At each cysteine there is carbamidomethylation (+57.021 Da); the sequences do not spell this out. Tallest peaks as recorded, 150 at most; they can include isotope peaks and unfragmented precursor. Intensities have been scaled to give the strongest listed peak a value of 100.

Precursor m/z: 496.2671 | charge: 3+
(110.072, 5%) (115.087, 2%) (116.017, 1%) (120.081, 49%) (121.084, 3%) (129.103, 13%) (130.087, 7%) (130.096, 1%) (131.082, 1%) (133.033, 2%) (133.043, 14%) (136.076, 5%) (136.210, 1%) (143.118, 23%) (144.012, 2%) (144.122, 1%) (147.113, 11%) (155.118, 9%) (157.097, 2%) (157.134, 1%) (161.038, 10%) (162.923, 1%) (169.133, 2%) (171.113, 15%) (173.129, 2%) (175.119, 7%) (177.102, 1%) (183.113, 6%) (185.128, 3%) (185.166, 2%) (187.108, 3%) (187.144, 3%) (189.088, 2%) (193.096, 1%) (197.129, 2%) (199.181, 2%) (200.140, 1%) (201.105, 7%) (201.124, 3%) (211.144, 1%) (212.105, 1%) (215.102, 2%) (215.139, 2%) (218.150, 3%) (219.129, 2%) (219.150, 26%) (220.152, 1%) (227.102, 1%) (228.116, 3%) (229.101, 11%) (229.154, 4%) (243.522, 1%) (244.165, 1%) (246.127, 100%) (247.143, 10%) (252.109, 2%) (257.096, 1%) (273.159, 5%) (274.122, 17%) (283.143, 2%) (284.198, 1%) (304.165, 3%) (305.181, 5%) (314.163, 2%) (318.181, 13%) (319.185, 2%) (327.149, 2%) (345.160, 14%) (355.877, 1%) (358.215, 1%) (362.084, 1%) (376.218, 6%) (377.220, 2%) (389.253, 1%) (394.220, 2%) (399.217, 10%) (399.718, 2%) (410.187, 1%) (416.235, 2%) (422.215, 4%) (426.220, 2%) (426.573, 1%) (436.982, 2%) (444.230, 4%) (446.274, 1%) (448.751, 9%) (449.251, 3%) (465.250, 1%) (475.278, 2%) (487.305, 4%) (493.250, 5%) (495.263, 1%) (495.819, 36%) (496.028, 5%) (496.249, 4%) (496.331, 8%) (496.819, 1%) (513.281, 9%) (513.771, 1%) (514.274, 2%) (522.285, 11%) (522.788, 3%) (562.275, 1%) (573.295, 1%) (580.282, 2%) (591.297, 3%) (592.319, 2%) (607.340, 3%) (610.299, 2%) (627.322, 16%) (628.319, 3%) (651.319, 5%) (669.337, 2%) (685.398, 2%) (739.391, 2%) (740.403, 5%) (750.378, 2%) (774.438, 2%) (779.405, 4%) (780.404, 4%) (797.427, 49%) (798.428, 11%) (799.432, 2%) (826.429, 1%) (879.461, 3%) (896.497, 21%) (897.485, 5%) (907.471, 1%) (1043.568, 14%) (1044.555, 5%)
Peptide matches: {"CIAVFVGINHASAK": "high"}
Calculated monoisotopic mass: 1485.7762 Da
Share of listed intensity explained: 70%
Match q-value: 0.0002
Organism: Homo sapiens
Neutral mass: 1485.779 Da
Matched peaks: 110.072 immonium H, 120.081 immonium F, 121.084 immonium F isotope, 129.103 y(1)-H2O+, 130.087 y(1)-NH3+, 133.043 a(1)+, 143.118 int. AV-CO, 144.122 int. AV-CO isotope, 147.113 y(1)+, 157.097 int. VG, 157.134 int. IA-CO, 171.113 int. AV, 185.128 int. IA, 200.140 y(2)-H2O+, 201.124 y(2)-NH3+, 218.150 y(2)+, 219.150 int. VF-CO, 220.152 int. VF-CO isotope, 246.127 a(2)+, 247.143 int. VF, 252.109 int. NH, 274.122 b(2)+, 284.198 int. IAV, 304.165 int. FVG, 305.181 y(3)+, 314.163 y(6)++, 318.181 int. AVF, 319.185 int. AVF isotope, 327.149 b(3)-H2O+, 345.160 b(3)+, 376.218 y(4)+, 377.220 y(4)+ isotope, 399.217 y(8)++, 399.718 y(8)++ isotope, 416.235 a(4)+, 422.215 int. GINH, 426.220 b(4)-H2O+, 444.230 b(4)+, 448.751 y(9)++, 449.251 y(9)++ isotope, 513.281 y(5)+, 513.771 y(10)-NH3++, 522.285 y(10)++, 522.788 y(10)++ isotope, 591.297 b(5)+, 607.340 y(12)++, 610.299 y(6)-NH3+, 627.322 y(6)+, 740.403 y(7)+, 780.404 y(8)-NH3+, 797.427 y(8)+, 798.428 y(8)+ isotope, 799.432 y(8)+ 2nd isotope, 879.461 y(9)-NH3+, 896.497 y(9)+, 1043.568 y(10)+

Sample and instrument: Sample from Homo sapiens. The digestion used trypsin. The spectra come from LTQ Orbitrap, and fragmentation was by HCD.